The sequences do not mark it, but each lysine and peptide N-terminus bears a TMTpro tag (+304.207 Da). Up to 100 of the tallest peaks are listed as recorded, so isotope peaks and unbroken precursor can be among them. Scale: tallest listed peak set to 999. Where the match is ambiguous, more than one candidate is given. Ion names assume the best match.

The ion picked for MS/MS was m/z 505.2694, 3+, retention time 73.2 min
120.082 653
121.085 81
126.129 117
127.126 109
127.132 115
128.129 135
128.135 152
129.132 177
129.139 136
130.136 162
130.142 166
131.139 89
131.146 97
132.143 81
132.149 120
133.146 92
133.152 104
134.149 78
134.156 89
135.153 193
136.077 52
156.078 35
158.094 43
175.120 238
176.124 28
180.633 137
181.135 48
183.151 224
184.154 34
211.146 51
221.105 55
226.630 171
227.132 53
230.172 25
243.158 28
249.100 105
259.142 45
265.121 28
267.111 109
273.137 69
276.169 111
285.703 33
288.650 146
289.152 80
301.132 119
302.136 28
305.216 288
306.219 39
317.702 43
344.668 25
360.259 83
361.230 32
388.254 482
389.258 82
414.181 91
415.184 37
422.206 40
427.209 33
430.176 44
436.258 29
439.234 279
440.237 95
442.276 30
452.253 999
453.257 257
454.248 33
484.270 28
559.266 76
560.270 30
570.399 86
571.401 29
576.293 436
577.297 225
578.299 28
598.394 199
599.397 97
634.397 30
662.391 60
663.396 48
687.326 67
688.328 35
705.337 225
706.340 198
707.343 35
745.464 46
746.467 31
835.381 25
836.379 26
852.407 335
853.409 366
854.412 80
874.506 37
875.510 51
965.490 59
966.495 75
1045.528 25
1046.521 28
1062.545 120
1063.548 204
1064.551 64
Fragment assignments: y(1) +R = 175.120, y(2) +T = 276.169, y(3) +Y = 439.234, y(4) +H = 576.293, y(4)^2 = 288.650, y(5) +E = 705.337, y(6) +F = 852.407, y(7) +L = 965.490, y(8) +P = 1062.545, b(1) +M(ox) = 452.253, b(3) +PL = 662.391, y(1)-NH3 = 158.094, y(2)-NH3 = 259.142, y(3)-NH3 = 422.206, y(4)-NH3 = 559.266, y(5)-H2O = 687.326, y(6)-NH3 = 835.381, y(8)-NH3 = 1045.528, b(3)-CH4SO = 598.394, b(4)-CH4SO = 745.464, b(5)-CH4SO = 874.506, a(3) = 634.397, int(PL-CO) = 183.151, int(PL) = 211.146, int(EH-H2O) = 249.100, int(YT) = 265.121, int(EH) = 267.111, int(HY-CO) = 273.137, int(HY) = 301.132, int(FEH) = 414.181, int(EHY) = 430.176, immonium F = 120.082, immonium Y = 136.077, tag ion = 305.216, reporter = 126.129, reporter = 127.126, reporter = 127.132, reporter = 128.129, reporter = 128.135, reporter = 129.132, reporter = 129.139, reporter = 130.136, reporter = 130.142, reporter = 131.139, reporter = 131.146, reporter = 132.143, reporter = 132.149, reporter = 133.146, reporter = 133.152, reporter = 134.149, reporter = 134.156, reporter = 135.153, immonium F+i = 121.085, y(1)+i = 176.124, int(PL-CO)+i = 184.154, y(4)^2+i = 289.152, int(HY)+i = 302.136, tag ion+i = 306.219, int(FEH)+i = 415.184, y(3)+i = 440.237, b(1)+i = 453.257, y(4)-NH3+i = 560.270, y(4)+i = 577.297, y(4)+2i = 578.299, b(3)-CH4SO+i = 599.397, b(3)+i = 663.396, y(5)-H2O+i = 688.328, y(5)+i = 706.340, y(5)+2i = 707.343, b(4)-CH4SO+i = 746.467, y(6)-NH3+i = 836.379, y(6)+i = 853.409, y(6)+2i = 854.412
First choice: M(ox)PLFEHYTR, probability 0.99
Mods: oxidation on M1
Elemental formula: C63[13C]7H105N15[15N]2O18S
Precursor error: +9.5 ppm
Matched intensity: 83%
Backbone bonds with an ion: 8 of 8
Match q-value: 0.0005
From protein: Cytosol aminopeptidase (Lap3, Q9CPY7)
Taxon: Mus musculus
Observed mass: 1512.786 Da
Residues the ladder does not order: none

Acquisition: Source species: Mus musculus. Conditions of this sample: run type: fraction series; material: neocortex; fraction: basic pH fraction 20. Digested with trypsin. Acquisition: HCD on Orbitrap Exploris 480.